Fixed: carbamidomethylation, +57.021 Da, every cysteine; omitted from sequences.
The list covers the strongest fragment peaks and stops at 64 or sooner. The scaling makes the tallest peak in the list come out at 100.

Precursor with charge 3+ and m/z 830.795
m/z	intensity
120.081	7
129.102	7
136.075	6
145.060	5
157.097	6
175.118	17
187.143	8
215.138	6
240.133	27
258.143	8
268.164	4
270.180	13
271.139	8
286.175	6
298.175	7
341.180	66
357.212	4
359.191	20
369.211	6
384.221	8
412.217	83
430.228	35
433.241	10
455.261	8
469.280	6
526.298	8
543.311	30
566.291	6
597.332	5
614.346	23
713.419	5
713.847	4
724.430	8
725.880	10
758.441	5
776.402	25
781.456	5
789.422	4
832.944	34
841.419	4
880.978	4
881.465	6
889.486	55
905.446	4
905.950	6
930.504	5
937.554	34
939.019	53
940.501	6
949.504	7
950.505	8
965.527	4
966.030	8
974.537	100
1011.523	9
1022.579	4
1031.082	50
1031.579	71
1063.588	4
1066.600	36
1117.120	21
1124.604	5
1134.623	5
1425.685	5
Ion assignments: imm(F) at 120.081, b1 at 145.060, y1 at 175.118, internal-LT-CO at 187.143, internal-LT at 215.138, b2-H2O at 240.133, b2 at 258.143, internal-LTA-H2O at 268.164, internal-LTA at 286.175, b3-H2O at 341.180, internal-TAIA at 357.212, b3 at 359.191, b4-H2O at 412.217, b4 at 430.228, y8++ at 469.280, b5 at 543.311, b6 at 614.346, b7 at 713.419, y6 at 724.430, y12++ at 725.880, y13++ at 776.402, y14++ at 832.944, y15-NH3++ at 880.978, y15++ at 889.486, y16-NH3++ at 930.504, y8 at 937.554, y16++ at 939.019, y17-H2O++ at 965.527, y17-NH3++ at 966.030, y17++ at 974.537, y18++ at 1031.082, y18++ M+1 at 1031.579, y19++ at 1066.600, y20++ at 1117.120
ID: (+43.01)-TLTAIAVILTNFHDGRPLPIER [99%]
Formula: C112H184N32O32 | Calculated mass: 2489.3754 Da | Explained intensity: 82% | Protein: Helicase-like transcription factor (HLTF, Q14527) | Stretches of unproven order: N11-D14, G15-R16, P17-E21

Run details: The sample material stems from Homo sapiens. Sample details: run type: fraction series; strain: HEK293; material: cells; dose: 1 mg peptide; fraction: 03. The digest was prepared with trypsin. Fragmentation | HCD.